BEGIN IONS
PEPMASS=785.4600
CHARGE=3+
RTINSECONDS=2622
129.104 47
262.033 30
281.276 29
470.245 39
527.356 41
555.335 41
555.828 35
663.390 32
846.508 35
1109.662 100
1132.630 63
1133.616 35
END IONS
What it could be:
* GPNIAPLPPFGALPATIEAPVALK	low
Peak identities: 527.356 = y5+, 1109.662 = y11+, 555.335 = y11++, 846.508 = y17++, 663.390 = b7+, 1132.630 = b12+, 129.104 = y1-H2O+, 470.245 = internal-PPFGA

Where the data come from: Conditions of this sample: material: cells; genotype: wild type; treatment: electron donor: ethanol; dose: 20 mM; medium: sulfate basal medium with cobalt and vitamin B12; time: mid-exponential phase. Digestion was done with trypsin. Instrument and fragmentation method: Orbitrap Exploris 480, HCD.